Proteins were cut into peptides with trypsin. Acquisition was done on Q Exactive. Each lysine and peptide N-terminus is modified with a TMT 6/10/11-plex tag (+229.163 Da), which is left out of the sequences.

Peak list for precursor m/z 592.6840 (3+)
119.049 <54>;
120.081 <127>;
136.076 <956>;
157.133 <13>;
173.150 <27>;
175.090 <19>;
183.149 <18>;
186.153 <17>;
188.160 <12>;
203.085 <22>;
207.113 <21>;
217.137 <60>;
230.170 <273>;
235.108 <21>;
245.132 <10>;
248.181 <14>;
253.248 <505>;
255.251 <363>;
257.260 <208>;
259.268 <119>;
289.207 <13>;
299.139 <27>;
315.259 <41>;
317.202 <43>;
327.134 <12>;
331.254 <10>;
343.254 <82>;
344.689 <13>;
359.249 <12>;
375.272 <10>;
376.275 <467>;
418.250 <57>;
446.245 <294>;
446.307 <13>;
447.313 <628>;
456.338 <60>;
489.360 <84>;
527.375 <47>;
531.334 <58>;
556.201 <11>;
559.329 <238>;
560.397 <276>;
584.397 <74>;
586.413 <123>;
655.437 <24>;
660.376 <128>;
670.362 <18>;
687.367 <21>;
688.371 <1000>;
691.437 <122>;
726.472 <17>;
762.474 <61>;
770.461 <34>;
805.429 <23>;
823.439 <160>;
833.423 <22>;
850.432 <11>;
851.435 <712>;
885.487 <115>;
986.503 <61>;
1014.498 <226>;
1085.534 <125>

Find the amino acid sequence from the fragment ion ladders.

The precursor, m/z 592.6840 with charge state 3+, has neutral mass 1775.030 Da.

y series, C-terminal end first, starting from the mass of water plus a proton (19.018):
y1 376.275: +357.257 = K(+229.16)
y2 489.360: +113.085 = L/I
y3 586.413: +97.053 = P
Delta (MH+ - last y): 1189.62 = a gap, left open

b ladder, starting at 1.007 for a proton, read from the N-terminus:
b1 343.254: +342.247 = L/I with the terminal +229.16
b2 456.338: +113.084 = L/I
b3 527.375: +71.037 = A
b4 584.397: +57.022 = G
b5 655.437: +71.040 = A
b6 770.461: +115.024 = D
b7 885.487: +115.026 = D

From b 885.487, y 586.413 and the neutral mass: 305.14 = a gap, left open

These steps get as far as LLAGADD[305.14 Da]PLK, leaving the gaps open. Leu and Ile weigh the same, so both are written L.

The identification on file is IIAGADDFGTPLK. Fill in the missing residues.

The gap of 305.14 is FGT, calculated 305.138.
Total: 1775.023 Da calculated, 1775.030 Da from the precursor.

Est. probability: 99%
What each peak is: {"120.081": "Imm-F", "230.170": "tag ion", "315.259": "a1", "343.254": "b1", "359.249": "y1-NH3", "376.275": "y1", "456.338": "b2", "489.360": "y2", "527.375": "b3", "584.397": "b4", "586.413": "y3", "655.437": "b5", "726.472": "y5-H2O", "770.461": "b6", "885.487": "b7"}
Probably mixed in: SEIEYYAMLAK/3 at m/z 592.66, with b2 446.245, y2 447.313, b3 559.329, y3 560.397, b4 688.371, y4 691.437, y5 762.474, b5 851.435, b6 1014.498, b7 1085.534